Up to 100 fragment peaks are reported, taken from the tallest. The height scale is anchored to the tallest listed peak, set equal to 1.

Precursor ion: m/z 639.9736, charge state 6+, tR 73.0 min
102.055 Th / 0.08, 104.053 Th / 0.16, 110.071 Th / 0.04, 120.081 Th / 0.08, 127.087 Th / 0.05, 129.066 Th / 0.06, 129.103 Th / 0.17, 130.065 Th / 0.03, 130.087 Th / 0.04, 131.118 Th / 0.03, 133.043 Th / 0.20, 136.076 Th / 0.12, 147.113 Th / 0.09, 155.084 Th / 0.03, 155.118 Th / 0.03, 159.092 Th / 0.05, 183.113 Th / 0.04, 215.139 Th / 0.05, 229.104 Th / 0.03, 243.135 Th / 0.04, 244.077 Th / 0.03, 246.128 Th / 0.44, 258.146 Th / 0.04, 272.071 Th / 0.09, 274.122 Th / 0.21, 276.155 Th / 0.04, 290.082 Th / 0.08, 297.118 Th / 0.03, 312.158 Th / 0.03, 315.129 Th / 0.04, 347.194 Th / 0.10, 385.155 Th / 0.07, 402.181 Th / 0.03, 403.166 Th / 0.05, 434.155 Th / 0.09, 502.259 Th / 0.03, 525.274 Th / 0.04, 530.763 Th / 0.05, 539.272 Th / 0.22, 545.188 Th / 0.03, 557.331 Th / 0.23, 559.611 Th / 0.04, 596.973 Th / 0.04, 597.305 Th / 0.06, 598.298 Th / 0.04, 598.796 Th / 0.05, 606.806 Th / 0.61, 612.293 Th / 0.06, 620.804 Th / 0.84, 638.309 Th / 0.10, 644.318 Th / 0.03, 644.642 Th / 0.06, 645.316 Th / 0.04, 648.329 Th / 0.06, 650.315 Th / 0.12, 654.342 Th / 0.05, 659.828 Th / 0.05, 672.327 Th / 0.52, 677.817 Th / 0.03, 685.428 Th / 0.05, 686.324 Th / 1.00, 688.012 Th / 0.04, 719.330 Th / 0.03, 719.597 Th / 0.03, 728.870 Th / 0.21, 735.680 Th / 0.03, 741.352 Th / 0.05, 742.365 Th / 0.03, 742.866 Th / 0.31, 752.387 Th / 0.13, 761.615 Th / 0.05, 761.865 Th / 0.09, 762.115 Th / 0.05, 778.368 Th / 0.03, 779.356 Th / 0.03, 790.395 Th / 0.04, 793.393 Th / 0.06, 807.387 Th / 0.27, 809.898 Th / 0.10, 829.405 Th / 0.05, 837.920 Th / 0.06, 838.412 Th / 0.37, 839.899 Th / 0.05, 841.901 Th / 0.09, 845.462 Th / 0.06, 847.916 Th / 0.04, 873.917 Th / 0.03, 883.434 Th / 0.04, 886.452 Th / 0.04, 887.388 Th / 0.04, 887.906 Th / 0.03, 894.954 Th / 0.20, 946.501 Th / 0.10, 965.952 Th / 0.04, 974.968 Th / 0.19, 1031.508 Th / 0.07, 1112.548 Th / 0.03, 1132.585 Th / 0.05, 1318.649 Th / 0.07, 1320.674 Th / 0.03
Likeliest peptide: WRRPHETGGYMLEC(+57.02)LC(+57.02)LGN(+0.98)GKGEWTC(+57.02)KPIAEK 98%
Chemical formula: C166H256N48O49S4 | Intensity explained: 67% | Bonds covered: 20 of 31 | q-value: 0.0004 | From protein: Fibronectin (Fn1, P11276) | Protein's organism: Mus musculus | Precursor neutral mass: 3833.798 Da | Order taken from the database: W1-G9, G20-K21, G22-E23, P28-I29
Fragment annotation: 102.055 is imm(E), 104.053 is imm(M), 110.071 is imm(H), 129.103 is y1-H2O, 130.087 is y1-NH3, 133.043 is imm(C(cam)), 136.076 is imm(Y), 147.113 is y1, 159.092 is imm(W), 215.139 is internal LE-CO, 243.135 is internal LE, 246.128 is internal C(+57.02)L-CO, 258.146 is y2-H2O, 272.071 is internal EC(+57.02)-H2O, 274.122 is internal C(+57.02)L, 276.155 is y2, 290.082 is internal EC(+57.02), 347.194 is y3, 385.155 is internal LEC(+57.02)-H2O, 403.166 is internal LEC(+57.02), 434.155 is internal C(+57.02)LC(+57.02), 530.763 is b9-NH3^2+, 539.272 is b9^2+, 557.331 is y5, 596.973 is y16^3+, 597.305 is y16^3+ isotope, 612.293 is b10-NH3^2+, 620.804 is b10^2+, 650.315 is y17^3+, 659.828 is y11^2+, 677.817 is b11-NH3^2+, 685.428 is y6, 686.324 is b11^2+, 688.012 is y18^3+, 741.352 is y19^3+, 742.866 is b12^2+, 752.387 is y13^2+, 807.387 is b13^2+, 809.898 is y14^2+, 829.405 is y15-H2O^2+, 838.412 is y15^2+, 845.462 is y7, 894.954 is y16^2+, 946.501 is y8, 974.968 is y17^2+, 1031.508 is y18^2+, 1132.585 is y9, 1318.649 is y11

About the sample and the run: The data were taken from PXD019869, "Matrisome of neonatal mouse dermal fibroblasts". Sample species: Mus musculus. The sample: material: extracellular matrix deposited by neonatal dermal fibroblasts; genotype: wild type; extract: decellularized matrix, urea solubilized, deglycosylated, Lys-C/trypsin digest. The enzyme used for digestion was trypsin. Source instrument: LTQ Orbitrap Velos.